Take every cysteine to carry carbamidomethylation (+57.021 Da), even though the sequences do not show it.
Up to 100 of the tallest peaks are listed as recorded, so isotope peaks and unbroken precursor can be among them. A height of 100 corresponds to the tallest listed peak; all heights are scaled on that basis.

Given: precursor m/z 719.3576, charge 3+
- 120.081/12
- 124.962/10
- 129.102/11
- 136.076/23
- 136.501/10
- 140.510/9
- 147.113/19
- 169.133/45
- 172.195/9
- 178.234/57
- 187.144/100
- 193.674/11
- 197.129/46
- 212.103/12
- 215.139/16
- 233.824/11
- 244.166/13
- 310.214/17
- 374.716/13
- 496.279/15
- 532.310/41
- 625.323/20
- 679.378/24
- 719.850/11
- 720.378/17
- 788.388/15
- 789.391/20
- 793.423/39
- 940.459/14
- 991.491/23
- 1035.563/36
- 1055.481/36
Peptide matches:
1. TLPVIADEYVDM[Oxidation]NFGTGAVK (very likely, 90%)
PTMs: oxidation on M12 | Precursor error: +0.1 ppm | Share of listed intensity explained: 61% | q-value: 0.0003 | Protein: Valine--tRNA ligase (LOC113491923, A0A7E5V9I1) | Location: 357-376 | Organism: Trichoplusia ni | Residues the ladder does not order: T1-L2, P3-V10, G15-V19
Identified fragments:
ion	m/z
y1	147.113
y6	532.310
y7	679.378
y8	793.423
y9	940.459
y10	1055.481
b2	215.139
y1-18	129.102
y10-64	991.491
b2-18	197.129
a2	187.144
LPV internal	310.214
PVIAD internal	496.279
PVIADE internal	625.323
F immonium	120.081
Y immonium	136.076

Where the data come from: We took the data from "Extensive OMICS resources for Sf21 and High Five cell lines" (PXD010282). Species listed for the study: Spodoptera frugiperda and Trichoplusia ni. Proteins were digested with trypsin. The software merged each recognised isotope cluster into one peak at charge 1.